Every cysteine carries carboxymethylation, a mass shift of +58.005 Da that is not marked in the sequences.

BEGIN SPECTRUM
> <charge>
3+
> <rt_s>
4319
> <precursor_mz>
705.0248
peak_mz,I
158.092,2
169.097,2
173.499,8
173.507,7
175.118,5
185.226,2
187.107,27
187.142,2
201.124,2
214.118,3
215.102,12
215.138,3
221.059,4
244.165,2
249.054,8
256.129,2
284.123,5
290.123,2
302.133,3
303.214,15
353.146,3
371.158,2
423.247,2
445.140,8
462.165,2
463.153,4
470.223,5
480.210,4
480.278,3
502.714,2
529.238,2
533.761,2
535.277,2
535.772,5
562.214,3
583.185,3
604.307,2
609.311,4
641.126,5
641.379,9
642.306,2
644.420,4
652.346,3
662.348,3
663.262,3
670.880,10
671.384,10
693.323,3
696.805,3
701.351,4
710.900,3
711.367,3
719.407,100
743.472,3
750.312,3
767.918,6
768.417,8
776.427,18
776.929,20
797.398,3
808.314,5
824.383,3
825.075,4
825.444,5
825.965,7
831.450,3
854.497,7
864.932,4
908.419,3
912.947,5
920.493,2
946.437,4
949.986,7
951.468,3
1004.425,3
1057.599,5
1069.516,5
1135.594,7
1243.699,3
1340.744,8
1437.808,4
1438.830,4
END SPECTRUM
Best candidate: DVSCVNPPSVENAVILDKR (99%)
Formula: C89H149N25O32S; Calculated monoisotopic mass: 2112.0521 Da; Mass error: +0.2 ppm; Matched intensity: 63%; Cleavages seen: 11 of 18; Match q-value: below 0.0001; Measured neutral mass: 2112.053 Da
Ion assignments: 158.09: y1-NH3, 175.12: y1, 187.11: a2, 214.12: int(VN), 215.10: b2, 221.06: int(SC-CO), 249.05: int(SC), 284.12: b3-H2O, 302.13: b3, 303.21: y2, 445.14: b4-H2O, 462.17: int(SCVN), 463.15: b4, 562.21: b5, 670.88: y12++, 671.38: y12++ M+1, 710.90: y13-NH3++, 719.41: y13++, 743.47: y6, 767.92: y14-NH3++, 768.42: y14-NH3++ M+1, 776.43: y14++, 776.93: y14++ M+1, 825.97: y15++, 949.99: y17++, 1057.60: y9, 1243.70: y11, 1340.74: y12, 1437.81: y13

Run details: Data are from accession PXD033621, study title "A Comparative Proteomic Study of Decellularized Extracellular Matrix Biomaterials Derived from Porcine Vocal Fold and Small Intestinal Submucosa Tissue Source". The sample is from Sus scrofa. The peptides come from proteins digested with trypsin. The mass spectrometer used for acquisition was Orbitrap Fusion.